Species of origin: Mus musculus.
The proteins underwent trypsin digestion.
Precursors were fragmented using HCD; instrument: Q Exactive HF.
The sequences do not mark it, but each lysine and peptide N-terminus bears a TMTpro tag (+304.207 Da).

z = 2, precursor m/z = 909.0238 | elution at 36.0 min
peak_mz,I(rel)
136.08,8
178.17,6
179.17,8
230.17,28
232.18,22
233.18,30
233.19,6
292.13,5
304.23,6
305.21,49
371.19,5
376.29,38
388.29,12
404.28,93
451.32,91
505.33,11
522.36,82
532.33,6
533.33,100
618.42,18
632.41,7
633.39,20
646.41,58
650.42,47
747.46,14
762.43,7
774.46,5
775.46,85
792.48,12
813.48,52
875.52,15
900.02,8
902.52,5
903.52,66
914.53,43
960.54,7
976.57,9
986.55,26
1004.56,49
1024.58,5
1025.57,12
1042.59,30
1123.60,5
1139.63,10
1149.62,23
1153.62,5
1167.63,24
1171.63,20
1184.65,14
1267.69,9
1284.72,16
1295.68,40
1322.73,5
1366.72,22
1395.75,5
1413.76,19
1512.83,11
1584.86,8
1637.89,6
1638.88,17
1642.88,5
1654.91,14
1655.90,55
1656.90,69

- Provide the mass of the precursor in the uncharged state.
  From (m/z − 1.00728) × 2 we get 1816.033 Da.

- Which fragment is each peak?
  Y immonium = 136.08; int(YQ) = 292.13; tag ion = 305.21; int(LEQ) = 371.19; a_1 = 376.29; b_1 = 404.28; y_1 = 451.32; a_2 = 505.33; y_2 = 522.36; b_2 = 533.33; a_3 = 618.42; y_3-H2O = 632.41; y_3-NH3 = 633.39; b_3 = 646.41; y_3 = 650.42; a_4 = 747.46; b_4 = 775.46; y_4 = 813.48; a_5 = 875.52; precursor-H2O^2+ = 900.02; b_5 = 903.52; y_5 = 914.53; a_6 = 976.57; b_6-H2O = 986.55; b_6 = 1004.56; y_6-H2O = 1024.58; y_6-NH3 = 1025.57; y_6 = 1042.59; a_7 = 1139.63; b_7-H2O = 1149.62; y_7-H2O = 1153.62; b_7 = 1167.63; y_7 = 1171.63; y_8-NH3 = 1267.69; y_8 = 1284.72; b_8 = 1295.68; b_9 = 1366.72; y_9-H2O = 1395.75; y_9 = 1413.76

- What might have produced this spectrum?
  VELEQTYQAK (very high, 99%)

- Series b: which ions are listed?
  b1, b2, b3, b4, b5, b6, b7, b8 and b9.

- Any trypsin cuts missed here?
  No missed cleavages.

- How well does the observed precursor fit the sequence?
  theoretical_mz=909.0187; error=+5.7 ppm.